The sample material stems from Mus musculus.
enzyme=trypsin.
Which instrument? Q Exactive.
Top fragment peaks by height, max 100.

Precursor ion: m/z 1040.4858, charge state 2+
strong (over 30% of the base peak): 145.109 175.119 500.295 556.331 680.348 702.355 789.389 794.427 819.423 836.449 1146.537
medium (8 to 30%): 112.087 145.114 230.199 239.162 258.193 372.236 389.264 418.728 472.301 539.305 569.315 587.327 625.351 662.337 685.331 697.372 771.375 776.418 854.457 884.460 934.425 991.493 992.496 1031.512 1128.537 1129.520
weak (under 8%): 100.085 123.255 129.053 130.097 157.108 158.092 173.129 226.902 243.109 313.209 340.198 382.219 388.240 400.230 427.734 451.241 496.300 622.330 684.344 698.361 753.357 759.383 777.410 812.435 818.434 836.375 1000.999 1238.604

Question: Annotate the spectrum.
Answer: 175.119 -> y1, 388.240 -> y3, 556.331 -> y5, 934.425 -> y8, 258.193 -> b1, 372.236 -> b2, 500.295 -> b3, 587.327 -> b4, 702.355 -> b5, 789.389 -> b6, 1031.512 -> b8, 1146.537 -> b9, 157.108 -> y1-H2O, 158.092 -> y1-NH3, 313.209 -> y2-H2O, 539.305 -> y5-NH3, 625.351 -> y6-H3PO4, 836.449 -> y8-H3PO4, 418.728 -> y8-H3PO4++, 569.315 -> b4-H2O, 684.344 -> b5-H2O, 685.331 -> b5-NH3, 771.375 -> b6-H2O, 884.460 -> b7-H2O, 1128.537 -> b9-H2O, 1129.520 -> b9-NH3, 230.199 -> a1, 472.301 -> a3, 991.493 -> precursor-H3PO4++, 243.109 -> internal-NQ, 382.219 -> internal-PAGR, 112.087 -> imm. R-NH3, 145.109 -> cleaved tag

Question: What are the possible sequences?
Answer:
1. (itraq4)-LNQSDSIEDPNS(ph)PAGRR (confidence 99%)

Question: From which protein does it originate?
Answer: Protein Hook homolog 3 (Hook3, Q8BUK6), residues 227 to 243.

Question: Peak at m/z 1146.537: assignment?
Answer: What appears at m/z 1146.537 is b9, namely the first 9 residues (LNQSDSIED), charge 1+.

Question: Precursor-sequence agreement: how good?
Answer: Since the calculated m/z is 1040.4825, the error works out to +3.2 ppm.